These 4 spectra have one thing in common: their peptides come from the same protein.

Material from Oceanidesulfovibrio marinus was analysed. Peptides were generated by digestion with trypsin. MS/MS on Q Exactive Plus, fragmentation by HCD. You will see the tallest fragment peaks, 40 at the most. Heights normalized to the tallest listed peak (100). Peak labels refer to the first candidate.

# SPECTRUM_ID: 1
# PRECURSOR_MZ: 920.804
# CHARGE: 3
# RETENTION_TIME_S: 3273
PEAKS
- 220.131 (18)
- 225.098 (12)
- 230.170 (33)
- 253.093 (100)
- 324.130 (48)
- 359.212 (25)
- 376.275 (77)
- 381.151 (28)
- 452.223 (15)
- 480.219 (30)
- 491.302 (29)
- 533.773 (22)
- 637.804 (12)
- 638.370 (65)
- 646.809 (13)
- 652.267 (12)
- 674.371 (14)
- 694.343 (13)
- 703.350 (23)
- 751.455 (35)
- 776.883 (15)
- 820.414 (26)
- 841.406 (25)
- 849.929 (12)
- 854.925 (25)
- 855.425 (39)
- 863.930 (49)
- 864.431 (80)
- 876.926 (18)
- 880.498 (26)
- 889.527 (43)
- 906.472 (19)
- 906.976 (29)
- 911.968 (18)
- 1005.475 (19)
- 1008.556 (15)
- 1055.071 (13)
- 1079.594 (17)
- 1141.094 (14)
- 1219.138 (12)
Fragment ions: 376.275 [y1]; 638.370 [y3]; 751.455 [y4]; 230.170 [cleaved tag]; 491.302 [y2]; 880.498 [y5]; 841.406 [b13^2]; 703.350 [b11^2]; 1005.475 [b16^2]; 876.926 [b14^2]; 1079.594 [y7]; 776.883 [b12^2]; 1008.556 [y6]; 694.343 [b11-18^2]; 646.809 [b10^2]; 637.804 [b10-18^2]
Proposed peptide: (+229.16)-DHAGVGDFYTLFEAQEIFDK(+229.16), 0.99

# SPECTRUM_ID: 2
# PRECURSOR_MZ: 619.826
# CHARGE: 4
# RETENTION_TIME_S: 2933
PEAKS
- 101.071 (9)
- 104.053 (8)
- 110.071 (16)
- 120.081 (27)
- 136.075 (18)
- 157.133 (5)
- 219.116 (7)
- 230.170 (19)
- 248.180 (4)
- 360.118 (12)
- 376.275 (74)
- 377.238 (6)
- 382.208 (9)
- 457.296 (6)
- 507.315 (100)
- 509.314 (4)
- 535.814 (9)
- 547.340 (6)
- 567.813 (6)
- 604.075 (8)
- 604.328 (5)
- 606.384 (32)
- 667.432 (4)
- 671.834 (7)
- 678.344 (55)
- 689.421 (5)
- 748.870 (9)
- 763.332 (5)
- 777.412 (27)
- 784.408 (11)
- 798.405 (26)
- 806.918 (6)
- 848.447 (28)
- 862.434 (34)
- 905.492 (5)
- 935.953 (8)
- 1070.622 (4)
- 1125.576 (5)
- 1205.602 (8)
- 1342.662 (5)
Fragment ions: 507.315 [y2]; 376.275 [y1]; 678.344 [b3]; 862.434 [b13^2]; 606.384 [y3]; 848.447 [b5]; 777.412 [b4]; 120.081 [immonium F]; 798.405 [b12^2]; 230.170 [cleaved tag]; 110.071 [immonium H]; 748.870 [b11^2]; 101.071 [immonium Q]; 535.814 [y8-64^2]; 382.208 [PGVQ internal]; 935.953 [b14^2]; 1205.602 [b8]; 104.053 [immonium M]; 671.834 [b9^2]; 377.238 [b1]; 567.813 [y8^2]; 1342.662 [b9]; 689.421 [y4-64]; 1070.622 [y8-64]
Proposed peptide: (+229.16)-FWDVALEDHPGVQM(+15.99)VMK(+229.16), 0.99

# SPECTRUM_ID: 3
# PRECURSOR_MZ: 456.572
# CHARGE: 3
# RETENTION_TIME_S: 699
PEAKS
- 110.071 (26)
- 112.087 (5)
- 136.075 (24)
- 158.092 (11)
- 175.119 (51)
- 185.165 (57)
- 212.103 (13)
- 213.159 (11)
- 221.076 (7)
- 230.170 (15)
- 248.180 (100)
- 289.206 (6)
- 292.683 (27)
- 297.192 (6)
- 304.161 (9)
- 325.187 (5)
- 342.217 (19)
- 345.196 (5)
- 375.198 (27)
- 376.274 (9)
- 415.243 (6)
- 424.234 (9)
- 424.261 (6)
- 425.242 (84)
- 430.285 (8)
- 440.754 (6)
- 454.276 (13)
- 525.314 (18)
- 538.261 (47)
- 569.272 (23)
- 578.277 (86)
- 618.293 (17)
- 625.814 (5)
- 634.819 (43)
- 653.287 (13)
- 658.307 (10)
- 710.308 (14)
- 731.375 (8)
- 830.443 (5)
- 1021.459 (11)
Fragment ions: 175.119 [y1]; 538.261 [y4]; 375.198 [y3]; 136.075 [immonium Y]; 230.170 [cleaved tag]; 710.308 [y6]; 653.287 [y5]; 158.092 [y1-17]; 1021.459 [y9-18]; 304.161 [y2]; 830.443 [b6]; 112.087 [immonium R-17]
Proposed peptide: (+229.16)-VLSEGDYAER, 0.99

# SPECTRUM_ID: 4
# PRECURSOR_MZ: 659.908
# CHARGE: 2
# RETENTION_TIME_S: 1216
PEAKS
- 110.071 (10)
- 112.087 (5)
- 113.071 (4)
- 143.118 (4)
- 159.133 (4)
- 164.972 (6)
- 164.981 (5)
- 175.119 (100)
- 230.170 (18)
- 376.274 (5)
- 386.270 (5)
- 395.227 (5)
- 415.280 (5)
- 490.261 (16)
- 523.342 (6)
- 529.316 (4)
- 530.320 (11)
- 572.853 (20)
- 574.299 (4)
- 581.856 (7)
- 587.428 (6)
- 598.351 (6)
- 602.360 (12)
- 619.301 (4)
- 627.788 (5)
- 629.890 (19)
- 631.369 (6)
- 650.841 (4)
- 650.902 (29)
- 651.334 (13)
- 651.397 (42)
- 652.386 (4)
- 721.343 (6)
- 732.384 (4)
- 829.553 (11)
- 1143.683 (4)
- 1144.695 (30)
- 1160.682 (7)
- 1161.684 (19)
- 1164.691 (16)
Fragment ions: 175.119 [y1]; 651.397 [parent-17^2]; 1144.695 [b6]; 650.902 [parent-18^2]; 572.853 [b6^2]; 230.170 [cleaved tag]; 490.261 [y4]; 829.553 [b3]; 587.428 [b1]; 112.087 [immonium R-17]; 732.384 [y6]; 619.301 [y5]
Proposed peptide: (+229.16)-K(+229.16)IEISDR, 0.98

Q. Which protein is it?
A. sulfate adenylyltransferase (sat, A0A6P1ZKR7).

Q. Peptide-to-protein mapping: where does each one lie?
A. KIEISDR (35-41), FWDVALEDHPGVQMVMK (144-160), VLSEGDYAER (172-181), DHAGVGDFYTLFEAQEIFDK (304-323).

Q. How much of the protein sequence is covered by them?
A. Out of 428 residues, 54; that is 13%.